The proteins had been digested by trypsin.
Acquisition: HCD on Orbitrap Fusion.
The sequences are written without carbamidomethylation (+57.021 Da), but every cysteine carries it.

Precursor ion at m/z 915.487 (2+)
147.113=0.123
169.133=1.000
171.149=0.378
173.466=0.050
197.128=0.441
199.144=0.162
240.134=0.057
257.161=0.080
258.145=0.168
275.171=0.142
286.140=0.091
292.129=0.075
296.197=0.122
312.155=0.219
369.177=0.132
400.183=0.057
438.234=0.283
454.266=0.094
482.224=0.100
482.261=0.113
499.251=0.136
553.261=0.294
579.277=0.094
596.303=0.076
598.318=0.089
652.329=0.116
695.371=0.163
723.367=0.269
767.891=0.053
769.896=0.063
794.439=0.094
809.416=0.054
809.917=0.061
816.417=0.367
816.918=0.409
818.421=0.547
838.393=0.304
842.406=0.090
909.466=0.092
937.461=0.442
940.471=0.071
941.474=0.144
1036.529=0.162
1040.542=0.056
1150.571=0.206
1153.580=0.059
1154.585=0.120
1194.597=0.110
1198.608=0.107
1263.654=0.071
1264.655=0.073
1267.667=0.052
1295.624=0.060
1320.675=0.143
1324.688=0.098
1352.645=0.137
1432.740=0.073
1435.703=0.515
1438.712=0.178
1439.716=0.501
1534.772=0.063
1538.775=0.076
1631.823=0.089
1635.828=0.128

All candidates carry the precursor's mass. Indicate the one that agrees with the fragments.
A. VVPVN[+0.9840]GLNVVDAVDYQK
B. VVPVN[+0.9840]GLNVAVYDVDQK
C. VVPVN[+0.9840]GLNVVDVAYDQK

Select A (VVPVN[+0.9840]GLNVVDAVDYQK).

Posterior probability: 99%
Matched peaks: 147.113: y1, 169.133: internal-VP-CO, 171.149: a2, 197.128: internal-VP, 199.144: b2, 257.161: y2-H2O, 258.145: y2-NH3, 275.171: y2, 286.140: internal-N[+0.9840]GL, 292.129: internal-YQ, 296.197: b3, 312.155: internal-PVN[+0.9840], 369.177: internal-PVN[+0.9840]G, 400.183: internal-N[+0.9840]GLN, 438.234: y3, 482.261: internal-PVN[+0.9840]GL, 553.261: y4, 596.303: internal-PVN[+0.9840]GLN, 652.329: y5, 723.367: y6, 767.891: y14++, 794.439: b8, 816.417: y15++, 816.918: y15++ isotope, 838.393: y7, 937.461: y8, 1036.529: y9, 1150.571: y10, 1263.654: y11, 1264.655: y11 isotope, 1320.675: y12, 1435.703: y13, 1534.772: y14, 1538.775: b15-NH3, 1631.823: y15